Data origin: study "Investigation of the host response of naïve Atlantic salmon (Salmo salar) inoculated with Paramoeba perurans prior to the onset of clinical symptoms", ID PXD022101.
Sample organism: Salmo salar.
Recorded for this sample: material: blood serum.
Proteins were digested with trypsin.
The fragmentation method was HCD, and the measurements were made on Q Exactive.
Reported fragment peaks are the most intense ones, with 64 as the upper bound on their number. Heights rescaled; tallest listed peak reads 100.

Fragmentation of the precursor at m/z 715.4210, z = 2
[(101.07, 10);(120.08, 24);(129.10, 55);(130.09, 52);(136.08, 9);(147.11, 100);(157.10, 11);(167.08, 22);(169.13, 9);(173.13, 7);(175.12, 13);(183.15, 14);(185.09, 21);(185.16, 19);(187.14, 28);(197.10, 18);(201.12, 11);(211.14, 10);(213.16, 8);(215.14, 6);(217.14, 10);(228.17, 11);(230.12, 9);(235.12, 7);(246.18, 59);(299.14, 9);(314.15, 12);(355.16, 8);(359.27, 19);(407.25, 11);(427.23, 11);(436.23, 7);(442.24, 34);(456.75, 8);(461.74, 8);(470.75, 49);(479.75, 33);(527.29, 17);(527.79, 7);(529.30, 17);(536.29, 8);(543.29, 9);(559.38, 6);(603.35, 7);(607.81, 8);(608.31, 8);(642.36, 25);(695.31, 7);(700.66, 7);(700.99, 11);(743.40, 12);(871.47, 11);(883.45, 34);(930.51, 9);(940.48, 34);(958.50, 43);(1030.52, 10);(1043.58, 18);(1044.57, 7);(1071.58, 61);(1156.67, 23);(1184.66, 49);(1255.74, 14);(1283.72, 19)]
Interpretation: GRIDTVTQSLLVK, very high
Modifications: none
Molecular formula: C62H112N18O20
Share of listed intensity explained: 71%
Taxon: Salmo salar
Assignments: 147.11 -> y1 +K, 246.18 -> y2 +V, 359.27 -> y3 +L, 559.38 -> y5 +SL, 442.24 -> b4, 543.29 -> b5 +T, 642.36 -> b6 +V, 743.40 -> b7 +T, 871.47 -> b8 +Q, 436.23 -> b8^2+, 958.50 -> b9 +S, 479.75 -> b9^2+, 1071.58 -> b10 +L, 536.29 -> b10^2+, 1184.66 -> b11 +L, 1283.72 -> b12 +V, 129.10 -> y1-H2O, 130.09 -> y1-NH3, 228.17 -> y2-H2O, 197.10 -> b2-NH3, 427.23 -> b8-H2O^2+, 940.48 -> b9-H2O, 470.75 -> b9-H2O^2+, 527.29 -> b10-H2O^2+, 527.79 -> b10-NH3^2+, 930.51 -> a9, 1043.58 -> a10, 1156.67 -> a11, 1255.74 -> a12, 173.13 -> int TV-CO, 185.16 -> int LV-CO, 201.12 -> int TV, 213.16 -> int LV, 230.12 -> int TQ, 101.07 -> imm(Q)